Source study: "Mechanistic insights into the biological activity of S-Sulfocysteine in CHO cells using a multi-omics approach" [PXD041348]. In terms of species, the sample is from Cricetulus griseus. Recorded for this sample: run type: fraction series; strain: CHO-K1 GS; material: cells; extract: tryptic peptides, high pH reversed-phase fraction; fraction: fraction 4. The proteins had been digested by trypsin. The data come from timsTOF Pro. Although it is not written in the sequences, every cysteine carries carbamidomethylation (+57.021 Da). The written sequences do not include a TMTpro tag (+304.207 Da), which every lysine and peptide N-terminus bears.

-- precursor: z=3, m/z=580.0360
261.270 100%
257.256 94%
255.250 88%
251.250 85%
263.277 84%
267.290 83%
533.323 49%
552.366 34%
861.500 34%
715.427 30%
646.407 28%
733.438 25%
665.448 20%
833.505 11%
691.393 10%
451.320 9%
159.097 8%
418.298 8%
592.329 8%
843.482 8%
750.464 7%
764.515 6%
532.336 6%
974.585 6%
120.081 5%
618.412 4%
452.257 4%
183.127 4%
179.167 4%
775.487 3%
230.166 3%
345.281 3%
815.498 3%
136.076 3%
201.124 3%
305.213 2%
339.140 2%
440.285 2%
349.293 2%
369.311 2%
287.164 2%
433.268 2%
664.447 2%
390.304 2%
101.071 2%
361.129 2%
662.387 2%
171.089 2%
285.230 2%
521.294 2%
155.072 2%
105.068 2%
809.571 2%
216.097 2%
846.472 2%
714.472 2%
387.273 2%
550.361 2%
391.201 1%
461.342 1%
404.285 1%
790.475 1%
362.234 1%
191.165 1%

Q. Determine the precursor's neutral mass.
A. In daltons, 1737.086, from (m/z − 1.00728) × 3.

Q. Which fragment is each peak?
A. 451.320 [y_1+ +K], 552.366 [y_2+ +T], 665.448 [y_3+ +I], 764.515 [y_4+ +V], 418.298 [b_1+ +I], 533.323 [b_2+ +D], 646.407 [b_3+ +I], 733.438 [b_4+ +S], 861.500 [b_5+ +Q], 974.585 [b_6+ +L], 715.427 [b_4-H2O+], 843.482 [b_5-H2O+], 390.304 [a_1+], 618.412 [a_3+], 833.505 [a_5+], 101.071 [imm(Q)], 305.213 [tag ion]

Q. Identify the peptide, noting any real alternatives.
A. IDISQLVITK (almost certain, 99%)